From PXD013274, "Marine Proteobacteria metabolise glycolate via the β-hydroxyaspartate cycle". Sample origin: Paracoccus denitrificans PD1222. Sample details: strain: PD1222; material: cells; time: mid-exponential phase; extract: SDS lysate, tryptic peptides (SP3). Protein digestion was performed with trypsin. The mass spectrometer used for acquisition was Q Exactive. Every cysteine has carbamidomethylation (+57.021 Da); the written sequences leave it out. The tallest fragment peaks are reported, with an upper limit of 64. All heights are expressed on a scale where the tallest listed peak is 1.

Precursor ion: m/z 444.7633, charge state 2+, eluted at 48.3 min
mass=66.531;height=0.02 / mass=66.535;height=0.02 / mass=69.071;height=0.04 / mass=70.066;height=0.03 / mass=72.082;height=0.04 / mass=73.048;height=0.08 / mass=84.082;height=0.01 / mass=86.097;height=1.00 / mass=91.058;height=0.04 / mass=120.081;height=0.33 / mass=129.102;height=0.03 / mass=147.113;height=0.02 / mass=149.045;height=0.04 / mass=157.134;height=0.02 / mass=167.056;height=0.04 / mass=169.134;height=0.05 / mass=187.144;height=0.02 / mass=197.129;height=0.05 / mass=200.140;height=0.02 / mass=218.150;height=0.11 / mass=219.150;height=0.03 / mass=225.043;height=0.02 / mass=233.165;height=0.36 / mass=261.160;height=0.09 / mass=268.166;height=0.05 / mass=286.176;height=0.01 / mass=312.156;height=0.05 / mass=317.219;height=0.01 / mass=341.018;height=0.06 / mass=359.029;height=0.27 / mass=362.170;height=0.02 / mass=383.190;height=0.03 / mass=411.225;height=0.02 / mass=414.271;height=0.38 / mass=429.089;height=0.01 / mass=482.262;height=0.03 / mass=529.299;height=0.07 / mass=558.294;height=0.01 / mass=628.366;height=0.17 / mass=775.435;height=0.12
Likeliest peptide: IFVDPVAK
P(correct): 99%
Modified residues: none | Backbone bonds with an ion: 7 of 7 | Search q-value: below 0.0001 | Protein: Murein endopeptidase, Metallo peptidase, MEROPS family M74 (Pden_2659, A1B5F2) | Taxon: Paracoccus denitrificans | Measured neutral mass: 887.512 Da
Fragment annotation:
| m/z | ion |
|---|---|
| 70.066 | immonium P |
| 72.082 | immonium V |
| 84.082 | immonium K-NH3 |
| 86.097 | immonium L/I |
| 120.081 | immonium F |
| 129.102 | y1-H2O |
| 147.113 | y1 |
| 169.134 | internal-PV-CO |
| 197.129 | internal-PV |
| 200.140 | y2-H2O |
| 218.150 | y2 |
| 233.165 | a2 |
| 261.160 | b2 |
| 268.166 | internal-PVA |
| 312.156 | internal-VDP |
| 317.219 | y3 |
| 362.170 | internal-FVD |
| 383.190 | internal-DPVA |
| 411.225 | internal-VDPV |
| 414.271 | y4 |
| 529.299 | y5 |
| 628.366 | y6 |
| 775.435 | y7 |